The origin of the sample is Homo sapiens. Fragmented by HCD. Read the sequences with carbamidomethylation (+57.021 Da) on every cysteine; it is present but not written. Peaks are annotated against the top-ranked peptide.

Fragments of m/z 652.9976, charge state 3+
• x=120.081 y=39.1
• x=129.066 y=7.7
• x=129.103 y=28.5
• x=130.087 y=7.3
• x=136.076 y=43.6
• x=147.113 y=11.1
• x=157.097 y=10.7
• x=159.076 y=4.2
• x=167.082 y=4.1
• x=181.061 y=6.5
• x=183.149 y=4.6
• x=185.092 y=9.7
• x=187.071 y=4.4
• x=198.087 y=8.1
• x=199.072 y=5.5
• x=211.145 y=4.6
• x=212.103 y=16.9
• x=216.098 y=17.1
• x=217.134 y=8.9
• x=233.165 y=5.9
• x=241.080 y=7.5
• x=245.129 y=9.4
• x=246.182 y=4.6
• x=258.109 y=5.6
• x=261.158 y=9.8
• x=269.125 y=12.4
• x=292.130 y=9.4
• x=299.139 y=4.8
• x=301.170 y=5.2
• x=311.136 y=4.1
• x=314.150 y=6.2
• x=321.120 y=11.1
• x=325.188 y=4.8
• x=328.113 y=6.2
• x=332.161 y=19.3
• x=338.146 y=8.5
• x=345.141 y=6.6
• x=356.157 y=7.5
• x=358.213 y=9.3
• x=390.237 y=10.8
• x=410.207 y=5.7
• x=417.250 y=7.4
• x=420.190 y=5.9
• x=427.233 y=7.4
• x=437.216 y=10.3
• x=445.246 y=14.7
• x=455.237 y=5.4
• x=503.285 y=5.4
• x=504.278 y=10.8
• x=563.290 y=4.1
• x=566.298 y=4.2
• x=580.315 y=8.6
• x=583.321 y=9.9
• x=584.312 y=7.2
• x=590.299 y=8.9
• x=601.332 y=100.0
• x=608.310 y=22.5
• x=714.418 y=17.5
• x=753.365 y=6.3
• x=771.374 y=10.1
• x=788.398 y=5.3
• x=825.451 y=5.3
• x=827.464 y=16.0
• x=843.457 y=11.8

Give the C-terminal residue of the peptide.
Residue: lysine (K).

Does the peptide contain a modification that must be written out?
No, none.

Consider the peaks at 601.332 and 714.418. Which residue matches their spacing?
The difference is 113.086, which corresponds to leucine or isoleucine (L/I), residue mass 113.084.

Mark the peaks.
120.081 immonium F | 129.103 y1-H2O | 130.087 y1-NH3 | 136.076 immonium Y | 147.113 y1 | 157.097 a2 | 167.082 b2-H2O | 183.149 internal LP-CO | 185.092 b2 | 198.087 internal QS-H2O | 211.145 internal LP | 212.103 internal PN | 216.098 internal QS | 217.134 internal PF-CO | 233.165 internal FL-CO | 245.129 internal PF | 246.182 y2 | 258.109 internal QE | 261.158 internal FL | 269.125 internal PNG | 292.130 internal YQ | 301.170 y6 2+ | 314.150 b3-H2O | 325.188 internal LPN | 332.161 b3 | 345.141 internal SQE | 356.157 internal PNGS | 358.213 internal PFL | 390.237 y4 | 417.250 a4 | 427.233 b4-H2O | 445.246 b4 | 504.278 y5 | 580.315 a5 | 583.321 y6-H2O | 584.312 y6-NH3 | 590.299 b5-H2O | 601.332 y6 | 608.310 b5 | 714.418 y7 | 753.365 b6-H2O | 771.374 b6 | 825.451 y8-H2O | 843.457 y8

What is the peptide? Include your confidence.
SPFLYYQSQELPNGSVK [99%]

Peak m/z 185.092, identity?
At m/z 185.092 the ion is b2, which denotes the first 2 residues (SP), charge 1+.